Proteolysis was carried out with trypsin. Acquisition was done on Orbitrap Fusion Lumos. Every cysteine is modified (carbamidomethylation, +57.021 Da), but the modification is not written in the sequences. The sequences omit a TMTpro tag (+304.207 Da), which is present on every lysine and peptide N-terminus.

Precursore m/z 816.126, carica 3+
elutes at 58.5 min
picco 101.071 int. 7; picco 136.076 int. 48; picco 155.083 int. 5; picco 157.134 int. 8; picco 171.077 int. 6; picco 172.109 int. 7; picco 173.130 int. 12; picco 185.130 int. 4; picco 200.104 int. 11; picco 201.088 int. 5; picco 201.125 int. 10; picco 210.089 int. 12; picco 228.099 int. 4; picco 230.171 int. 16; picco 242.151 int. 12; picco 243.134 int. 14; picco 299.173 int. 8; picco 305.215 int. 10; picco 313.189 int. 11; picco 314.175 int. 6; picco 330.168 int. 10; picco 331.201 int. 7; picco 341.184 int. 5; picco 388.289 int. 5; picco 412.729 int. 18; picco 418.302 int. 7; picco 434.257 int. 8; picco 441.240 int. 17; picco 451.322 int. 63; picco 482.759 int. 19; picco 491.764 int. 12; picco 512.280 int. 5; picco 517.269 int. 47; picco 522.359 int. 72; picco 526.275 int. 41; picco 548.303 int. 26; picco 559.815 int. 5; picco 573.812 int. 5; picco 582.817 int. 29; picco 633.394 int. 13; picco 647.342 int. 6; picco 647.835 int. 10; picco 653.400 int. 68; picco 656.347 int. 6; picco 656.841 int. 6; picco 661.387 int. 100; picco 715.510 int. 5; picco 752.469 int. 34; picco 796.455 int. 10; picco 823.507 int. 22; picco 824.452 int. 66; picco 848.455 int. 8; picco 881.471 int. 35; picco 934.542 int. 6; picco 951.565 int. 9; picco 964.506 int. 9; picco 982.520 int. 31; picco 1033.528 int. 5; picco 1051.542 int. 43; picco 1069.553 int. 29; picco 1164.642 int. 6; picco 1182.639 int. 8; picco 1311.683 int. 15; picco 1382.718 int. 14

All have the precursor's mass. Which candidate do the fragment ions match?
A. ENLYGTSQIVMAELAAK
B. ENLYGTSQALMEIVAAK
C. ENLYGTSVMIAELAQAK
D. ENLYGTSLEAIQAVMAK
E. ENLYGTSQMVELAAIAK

Choose D, ENLYGTSLEAIQAVMAK. The b and y ion matches total 9 for A, 9 for B, 9 for C, 16 for D and 9 for E.

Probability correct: 99%
Fragment matches: {"Q immonium": 101.071, "Y immonium": 136.076, "internal AI-CO": 157.134, "internal QA-CO": 172.109, "internal SL-CO": 173.130, "internal AI": 185.130, "internal QA": 200.104, "internal EA": 201.088, "internal SL": 201.125, "internal IQ": 242.151, "internal LE": 243.134, "internal QAV": 299.173, "intact tag": 305.215, "internal AIQ": 313.189, "internal LEA": 314.175, "internal SLE": 330.168, "b1": 434.257, "y1": 451.322, "y2": 522.359, "b2": 548.303, "a3": 633.394, "y3": 653.400, "b3": 661.387, "y4": 752.469, "a4": 796.455, "y5": 823.507, "b4": 824.452, "b5": 881.471, "y6-NH3": 934.542, "y6": 951.565, "b6-H2O": 964.506, "b6": 982.520, "b7-H2O": 1051.542, "b7": 1069.553, "b8": 1182.639, "b9": 1311.683, "b10": 1382.718}